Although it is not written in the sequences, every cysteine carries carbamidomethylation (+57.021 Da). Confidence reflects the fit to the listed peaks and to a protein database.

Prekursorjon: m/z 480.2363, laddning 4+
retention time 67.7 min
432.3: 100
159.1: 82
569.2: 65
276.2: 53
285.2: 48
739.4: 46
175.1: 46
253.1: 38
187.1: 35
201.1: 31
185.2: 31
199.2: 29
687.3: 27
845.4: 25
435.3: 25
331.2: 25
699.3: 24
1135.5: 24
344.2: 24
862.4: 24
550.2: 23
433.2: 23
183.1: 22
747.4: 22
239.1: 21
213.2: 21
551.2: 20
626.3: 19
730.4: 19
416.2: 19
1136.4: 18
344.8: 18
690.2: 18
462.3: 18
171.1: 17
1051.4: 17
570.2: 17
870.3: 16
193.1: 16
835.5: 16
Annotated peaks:
- a2, 159.1
- y1, 175.1
- b2, 187.1
- y5^2, 285.2
- y3, 331.2
- y4, 432.3
- y4 iso1, 433.2
- y5, 569.2
- y5 iso1, 570.2
- y7, 739.4
- y8, 870.3
Candidates:
- GEDLREQGYMGLHTVGR | secure, 99%
Modifications: none; Molecular formula: C80H128N26O27S; Monoisotopic mass: 1916.9163 Da; Precursor error: -0.1 ppm; Intensity explained: 42%; Bond coverage: 7 of 16; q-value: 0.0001; Organism: Escherichia coli

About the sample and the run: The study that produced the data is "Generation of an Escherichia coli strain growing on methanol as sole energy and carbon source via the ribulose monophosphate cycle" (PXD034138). Material from Escherichia coli was analysed. Experimental condition: material: cells. Proteins were digested with trypsin. Mass spectrometer: Orbitrap Fusion Lumos. Fragments were measured at unit resolution, so match them within 0.5 m/z.